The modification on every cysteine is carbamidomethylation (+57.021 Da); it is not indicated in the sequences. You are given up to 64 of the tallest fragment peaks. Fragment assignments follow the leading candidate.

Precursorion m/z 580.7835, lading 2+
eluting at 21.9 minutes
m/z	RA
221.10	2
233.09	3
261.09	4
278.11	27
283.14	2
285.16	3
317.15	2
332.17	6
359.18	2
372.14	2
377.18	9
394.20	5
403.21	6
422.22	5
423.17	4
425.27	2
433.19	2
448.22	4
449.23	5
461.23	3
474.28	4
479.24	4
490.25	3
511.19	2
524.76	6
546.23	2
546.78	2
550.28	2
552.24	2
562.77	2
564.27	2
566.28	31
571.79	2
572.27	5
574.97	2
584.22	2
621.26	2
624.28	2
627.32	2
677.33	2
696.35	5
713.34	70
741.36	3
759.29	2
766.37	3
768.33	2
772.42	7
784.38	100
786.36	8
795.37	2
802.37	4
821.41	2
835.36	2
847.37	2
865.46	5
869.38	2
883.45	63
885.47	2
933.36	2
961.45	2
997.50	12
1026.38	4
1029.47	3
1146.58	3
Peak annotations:
y(4) 422.22
y(5) 479.24
y(6) 566.28
y(7) 713.34
y(8) 784.38
y(9) 883.45
y(10) 997.50
b(2) 278.11
b(3) 377.18
b(4) 448.22
y(8)-H2O 766.37
y(10)-H2O++ 490.25
b(2)-NH3 261.09
prec-NH3++ 572.27
NVA internal 285.16
Matches:
1. YNVAFSGSTSK | 99%
Modifications: none; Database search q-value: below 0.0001; Protein match: SusC-like TonB-dependent receptor (Fjoh_3802, A5FDB2); Location: 453-463; Taxon: Flavobacterium johnsoniae; Residues the ladder does not order: S8-K11

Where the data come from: The specimen is from Flavobacterium johnsoniae. Outer membrane fractions of Flavobacterium johnsoniae wild type and lolA1 or lolB1 deletion strains grown in rich CYE medium were compared by label-free proteomics. The aim was to see which outer membrane proteins and lipoproteins, especially gliding and Type IX secretion components, depend on LolA1 and LolB1. The enzyme used for digestion was trypsin. Mass spectrometer: timsTOF Pro.